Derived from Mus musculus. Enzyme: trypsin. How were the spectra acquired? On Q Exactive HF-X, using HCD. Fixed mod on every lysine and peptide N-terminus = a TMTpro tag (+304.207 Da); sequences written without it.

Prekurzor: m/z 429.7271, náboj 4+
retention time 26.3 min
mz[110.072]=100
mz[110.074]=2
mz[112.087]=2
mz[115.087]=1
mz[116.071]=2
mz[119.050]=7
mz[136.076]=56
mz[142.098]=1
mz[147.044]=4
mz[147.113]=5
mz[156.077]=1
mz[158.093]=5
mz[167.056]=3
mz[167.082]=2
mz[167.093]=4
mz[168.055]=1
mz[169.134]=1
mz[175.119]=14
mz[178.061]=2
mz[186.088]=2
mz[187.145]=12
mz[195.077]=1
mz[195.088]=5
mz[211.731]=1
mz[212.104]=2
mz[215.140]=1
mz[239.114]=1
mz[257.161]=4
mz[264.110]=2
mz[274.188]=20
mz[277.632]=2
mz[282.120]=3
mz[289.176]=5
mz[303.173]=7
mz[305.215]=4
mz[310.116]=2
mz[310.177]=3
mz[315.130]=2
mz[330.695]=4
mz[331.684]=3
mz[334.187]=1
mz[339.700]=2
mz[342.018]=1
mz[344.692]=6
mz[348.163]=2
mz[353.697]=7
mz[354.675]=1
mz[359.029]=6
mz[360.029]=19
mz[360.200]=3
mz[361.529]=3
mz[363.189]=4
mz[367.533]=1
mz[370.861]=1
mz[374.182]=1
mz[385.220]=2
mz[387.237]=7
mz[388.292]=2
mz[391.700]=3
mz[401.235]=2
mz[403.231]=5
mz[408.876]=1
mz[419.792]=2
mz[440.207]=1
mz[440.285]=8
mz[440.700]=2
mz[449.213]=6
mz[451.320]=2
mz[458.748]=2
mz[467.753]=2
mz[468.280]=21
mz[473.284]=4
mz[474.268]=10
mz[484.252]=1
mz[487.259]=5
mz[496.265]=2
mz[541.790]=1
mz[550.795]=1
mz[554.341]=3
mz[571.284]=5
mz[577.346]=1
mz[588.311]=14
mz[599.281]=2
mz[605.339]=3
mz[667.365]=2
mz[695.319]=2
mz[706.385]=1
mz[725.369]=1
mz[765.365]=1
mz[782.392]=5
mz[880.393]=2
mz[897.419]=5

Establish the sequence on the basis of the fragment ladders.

The precursor is at m/z 429.7271, its charge is 4+, and its neutral mass is 1714.879 Da.

y series (read from the C-terminus; start 19.018, water plus a proton):
y1 175.119: +156.101 = R
y2 274.188: +99.069 = V
y3 403.231: +129.043 = E
y4 474.268: +71.037 = A
y5 588.311: +114.043 = N
y6 725.369: +137.058 = H
y7 782.392: +57.023 = G
y8 897.419: +115.027 = perhaps D
Step from the last y ion to MH+: 818.47 = residues not identified by this step

b series, N-terminal residue first, counted from a proton (1.007):
b1 468.280: +467.273 = Y with the terminal +304.21
b2 605.339: +137.059 = H
b3 706.385: +101.046 = T

From b 706.385, y 897.419 and the neutral mass: 113.09 = L/I

That gives YHTL[gap 115.027]GHNAEVR; these steps do not settle the rest. Any L could be I.

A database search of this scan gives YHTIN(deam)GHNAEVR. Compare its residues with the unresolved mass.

N(deam) weighs 115.027, for the gap of 115.027.
The peptide's calculated mass is 1714.871 Da.

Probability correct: 0.99
Fragment ions: imm(H) = 110.072; imm(Y) = 136.076; b(1) = 468.280; y(2) = 274.188; y(1) = 175.119; y(5) = 588.311; int. TI-CO = 187.145; y(4) = 474.268; a(1) = 440.285; b(2)++ = 303.173; b(3)++ = 353.697; y(8)++ = 449.213; b(3)-H2O++ = 344.692; y(8) = 897.419; y(1)-NH3 = 158.093; y(5)-NH3 = 571.284; int. GH = 195.088; b(6)-H2O++ = 487.259; y(7) = 782.392; y(3) = 403.231; cleaved tag = 305.215; y(6)++ = 363.189; y(2)-NH3 = 257.161; int. GH-CO = 167.093; b(2) = 605.339; y(7)++ = 391.700; b(5)-H2O++ = 458.748; y(8)-NH3++ = 440.700; int. N(deam)GH = 310.116; b(6)++ = 496.265; b(4)-H2O++ = 401.235; int. NA = 186.088; int. NAE = 315.130; y(8)-NH3 = 880.393; y(3)-H2O = 385.220; imm(R-NH3) = 112.087; b(5)++ = 467.753; int. HT = 239.114; a(2) = 577.346; y(6)-NH3++ = 354.675; int. TI = 215.140; b(3) = 706.385; y(7)-NH3 = 765.365; y(8)-H2O++ = 440.207; y(6) = 725.369